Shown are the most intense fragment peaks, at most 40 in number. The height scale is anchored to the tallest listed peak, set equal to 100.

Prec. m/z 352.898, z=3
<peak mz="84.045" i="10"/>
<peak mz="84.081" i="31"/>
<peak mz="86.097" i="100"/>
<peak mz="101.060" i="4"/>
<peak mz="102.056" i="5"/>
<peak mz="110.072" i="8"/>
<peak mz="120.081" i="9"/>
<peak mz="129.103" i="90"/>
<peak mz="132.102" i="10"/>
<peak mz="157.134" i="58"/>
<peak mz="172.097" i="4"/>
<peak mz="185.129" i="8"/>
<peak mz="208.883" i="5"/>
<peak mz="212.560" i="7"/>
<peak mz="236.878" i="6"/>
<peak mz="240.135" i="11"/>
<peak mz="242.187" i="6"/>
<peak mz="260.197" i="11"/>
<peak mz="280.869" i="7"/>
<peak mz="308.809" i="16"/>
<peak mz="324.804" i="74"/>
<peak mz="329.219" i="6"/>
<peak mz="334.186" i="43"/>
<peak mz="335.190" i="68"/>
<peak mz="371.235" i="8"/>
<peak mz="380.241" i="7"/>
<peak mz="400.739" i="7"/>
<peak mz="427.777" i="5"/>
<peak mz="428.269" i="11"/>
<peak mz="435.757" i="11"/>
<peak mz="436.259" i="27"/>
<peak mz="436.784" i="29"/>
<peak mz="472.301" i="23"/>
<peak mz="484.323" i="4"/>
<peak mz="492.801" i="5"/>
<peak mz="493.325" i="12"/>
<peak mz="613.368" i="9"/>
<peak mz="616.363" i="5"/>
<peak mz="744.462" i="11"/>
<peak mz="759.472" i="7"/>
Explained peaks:
132.102  y1 +I
260.197  y2 +K
616.363  y5 +NLE
744.462  y6 +K
436.784  y7++ +K
493.325  y8++ +L
329.219  y8+++
185.129  b2 +AL
242.187  y2-H2O
427.777  y7-H2O++
428.269  y7-NH3++
484.323  y8-H2O++
157.134  a2
84.045  Imm-E-H2O
84.081  Imm-K-NH3
86.097  Imm-L/I
102.056  Imm-E
Peptide call: ALKKNLEKI, probability 98%
Elemental formula: C48H89N13O13; Matched intensity: 41%; Cleavages seen: 6 of 8; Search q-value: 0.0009; Protein: Centromere protein H (CENPH, Q9H3R5); Taxon: Homo sapiens; Residues whose order the peaks leave open: N5-E7

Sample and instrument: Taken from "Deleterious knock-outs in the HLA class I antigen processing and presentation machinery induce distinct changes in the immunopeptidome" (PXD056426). Sample origin: Homo sapiens. Prep note: protease digestion skipped. The instrument was Q Exactive HF, and the fragmentation method was HCD.